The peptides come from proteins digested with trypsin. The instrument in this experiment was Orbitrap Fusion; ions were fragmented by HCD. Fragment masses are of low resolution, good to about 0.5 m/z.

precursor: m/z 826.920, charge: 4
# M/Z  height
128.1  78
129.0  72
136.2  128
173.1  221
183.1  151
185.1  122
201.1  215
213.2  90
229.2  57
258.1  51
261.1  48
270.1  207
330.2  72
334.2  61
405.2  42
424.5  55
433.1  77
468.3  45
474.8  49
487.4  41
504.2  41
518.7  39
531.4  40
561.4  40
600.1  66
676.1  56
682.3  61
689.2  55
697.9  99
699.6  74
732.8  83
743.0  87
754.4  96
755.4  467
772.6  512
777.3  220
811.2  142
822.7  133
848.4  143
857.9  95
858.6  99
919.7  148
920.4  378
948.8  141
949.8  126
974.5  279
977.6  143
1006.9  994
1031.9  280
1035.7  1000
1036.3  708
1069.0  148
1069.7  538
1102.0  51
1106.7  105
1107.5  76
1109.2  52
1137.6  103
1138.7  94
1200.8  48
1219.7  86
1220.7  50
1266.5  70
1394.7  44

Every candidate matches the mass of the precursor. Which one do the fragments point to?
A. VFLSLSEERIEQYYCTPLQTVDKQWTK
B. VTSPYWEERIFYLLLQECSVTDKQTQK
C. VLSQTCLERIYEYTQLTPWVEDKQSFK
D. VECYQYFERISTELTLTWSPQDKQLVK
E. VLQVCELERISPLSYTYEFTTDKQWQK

B
Tally of matched b and y ions: 3 for A, 19 for B, 6 for C, 5 for D and 4 for E.

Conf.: 0.99
Fragment matches:
m/z 136.2: imm(Y)
m/z 173.1: a(2)
m/z 183.1: b(2)-H2O
m/z 201.1: b(2)
m/z 258.1: y(2)-NH3
m/z 270.1: b(3)-H2O
m/z 487.4: y(4)-NH3
m/z 504.2: y(4)
m/z 682.3: y(17)^3+
m/z 697.9: y(12)^2+
m/z 754.4: y(13)^2+
m/z 811.2: y(14)^2+
m/z 822.7: p-H2O^4+
m/z 848.4: y(7)
m/z 857.9: y(21)^3+
m/z 858.6: y(15)-H2O^2+
m/z 948.8: y(16)^2+
m/z 974.5: b(8)-H2O or y(23)^3+
m/z 1006.9: y(24)^3+
m/z 1035.7: y(25)^3+
m/z 1069.7: y(26)^3+
m/z 1137.6: y(10)
m/z 1138.7: y(10) 13C
m/z 1266.5: y(11)
m/z 1394.7: y(12)